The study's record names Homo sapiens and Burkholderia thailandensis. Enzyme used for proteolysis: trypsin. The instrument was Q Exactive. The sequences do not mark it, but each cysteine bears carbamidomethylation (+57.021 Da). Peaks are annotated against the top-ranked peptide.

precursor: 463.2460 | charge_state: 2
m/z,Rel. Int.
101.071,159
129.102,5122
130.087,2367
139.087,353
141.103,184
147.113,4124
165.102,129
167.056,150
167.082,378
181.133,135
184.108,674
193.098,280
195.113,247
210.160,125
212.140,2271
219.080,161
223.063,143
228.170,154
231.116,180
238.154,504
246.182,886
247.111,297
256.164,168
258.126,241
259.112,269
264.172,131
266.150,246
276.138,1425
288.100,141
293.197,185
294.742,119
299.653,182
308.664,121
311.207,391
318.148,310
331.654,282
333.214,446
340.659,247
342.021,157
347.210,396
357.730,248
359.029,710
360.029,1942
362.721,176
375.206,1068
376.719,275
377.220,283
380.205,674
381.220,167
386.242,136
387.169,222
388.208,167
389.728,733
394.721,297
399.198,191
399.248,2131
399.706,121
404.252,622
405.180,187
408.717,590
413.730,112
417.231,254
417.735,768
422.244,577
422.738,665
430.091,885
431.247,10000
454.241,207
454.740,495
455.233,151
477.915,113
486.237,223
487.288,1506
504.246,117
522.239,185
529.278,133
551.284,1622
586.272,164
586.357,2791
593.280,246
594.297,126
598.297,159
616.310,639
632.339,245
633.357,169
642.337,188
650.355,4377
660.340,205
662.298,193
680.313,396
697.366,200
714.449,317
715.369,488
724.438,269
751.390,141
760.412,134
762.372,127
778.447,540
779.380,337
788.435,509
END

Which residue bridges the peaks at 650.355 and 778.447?
Observed 128.092, residue mass 128.095, matched to lysine (K).

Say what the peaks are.
y1-H2O: 129.102
y1-NH3: 130.087
y1: 147.113
b2-CH4SO: 212.140
y2-H2O: 228.170
y2: 246.182
b2-H2O: 258.126
b2-NH3: 259.112
b2: 276.138
b3-CH4SO: 311.207
internal-VM[Oxidation]A: 318.148
b6-H2O++: 331.654
y3: 333.214
b6++: 340.659
a3: 347.210
y7-CH4SO++: 357.730
b3: 375.206
y7-NH3++: 381.220
y4-H2O: 386.242
y7++: 389.728
y4: 404.252
internal-VM[Oxidation]AS: 405.180
parent-CH4SO++: 431.247
parent-H2O++: 454.241
y5-CH4SO: 487.288
b4: 522.239
b5-CH4SO: 529.278
y5: 551.284
y6-CH4SO: 586.357
b5: 593.280
b6-CH4SO: 616.310
y6-H2O: 632.339
y6: 650.355
b6-H2O: 662.298
b6: 680.313
y7-CH4SO: 714.449
a7: 751.390
y7: 778.447
b7: 779.380

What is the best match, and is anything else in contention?
M[Oxidation]KVM[Oxidation]ASVK
Assignment confidence: secure

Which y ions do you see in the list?
y1, y2, y3, y4, y5, y6 and y7.